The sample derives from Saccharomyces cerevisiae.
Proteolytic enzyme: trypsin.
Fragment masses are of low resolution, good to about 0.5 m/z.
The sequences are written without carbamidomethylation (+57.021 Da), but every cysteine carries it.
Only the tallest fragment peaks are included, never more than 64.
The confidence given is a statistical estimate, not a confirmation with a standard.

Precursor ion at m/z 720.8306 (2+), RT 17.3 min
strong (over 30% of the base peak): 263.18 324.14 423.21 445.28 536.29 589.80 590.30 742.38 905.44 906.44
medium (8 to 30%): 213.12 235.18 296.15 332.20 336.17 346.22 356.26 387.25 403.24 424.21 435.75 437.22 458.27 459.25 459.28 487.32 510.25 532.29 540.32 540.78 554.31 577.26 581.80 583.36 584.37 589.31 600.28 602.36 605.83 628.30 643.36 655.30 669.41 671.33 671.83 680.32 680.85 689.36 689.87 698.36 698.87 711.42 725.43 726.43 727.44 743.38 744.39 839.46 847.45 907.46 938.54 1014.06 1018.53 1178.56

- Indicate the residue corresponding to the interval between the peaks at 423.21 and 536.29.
  The residue matching the gap of 113.08 is leucine or isoleucine (L/I), residue mass 113.08.

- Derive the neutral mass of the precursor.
  1439.647 Da, i.e. (m/z − 1.00728) × 2.

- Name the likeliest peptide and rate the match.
  VYCLYSDYVMK (confident)

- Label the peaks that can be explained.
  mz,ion
423.21,b3
742.38,y6
905.44,y7
589.80,y9²⁺
263.18,b2
536.29,b4
743.38,y6 iso1
671.33,y10²⁺ or a5
540.32,y4
1018.53,y8
1178.56,y9
235.18,a2
655.30,y5
424.21,b3 iso1

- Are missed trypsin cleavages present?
  No, none.